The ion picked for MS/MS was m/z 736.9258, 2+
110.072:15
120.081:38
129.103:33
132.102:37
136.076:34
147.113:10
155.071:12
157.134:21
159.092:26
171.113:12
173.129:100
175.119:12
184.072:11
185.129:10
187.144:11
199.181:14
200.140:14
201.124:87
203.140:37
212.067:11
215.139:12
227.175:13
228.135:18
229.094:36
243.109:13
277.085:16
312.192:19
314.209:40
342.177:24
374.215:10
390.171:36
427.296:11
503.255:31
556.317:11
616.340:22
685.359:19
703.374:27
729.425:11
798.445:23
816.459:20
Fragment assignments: a2 173.129, b2 201.124, b3 314.209, y2 203.140, y1 132.102, internal NN 229.094, internal IM(+15.99)E 390.171, internal IIM(+15.99)E 503.255, b6 703.374, internal INN 342.177, b7-H2O 798.445, b7 816.459, b6-H2O 685.359, internal IN 228.135, internal M(+15.99)E 277.085, internal IN-CO 200.140, internal II-CO 199.181, internal II 227.175, b5-H2O 556.317, b4 427.296, y2-H2O 185.129, internal IIM(+15.99) 374.215
Putative peptide: TVIIM(+15.99)ELINNIAL
Confidence: 0.99
Modified residues: oxidation on M5; Chemical formula: C66H117N15O20S; Monoisotopic mass: 1471.8320 Da; Share of listed intensity explained: 66%; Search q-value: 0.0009; Protein match: ATP synthase subunit beta (atpD, A0A0K2G7Z8); Residues: 165-177; Protein's organism: Nitrospira moscoviensis; Precursor neutral mass: 1471.837 Da

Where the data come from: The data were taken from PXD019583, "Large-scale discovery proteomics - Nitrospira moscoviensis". Species: Nitrospira moscoviensis. Recorded for this sample: strain: M-1; genome: NZ_CP011801.1; material: cells; medium: NOB mineral salts medium with nitrite; setting: membrane bioreactor, steady state; extract: membrane protein fraction (DDM solubilised). Proteolytic enzyme: trypsin. Spectra were acquired on Q Exactive.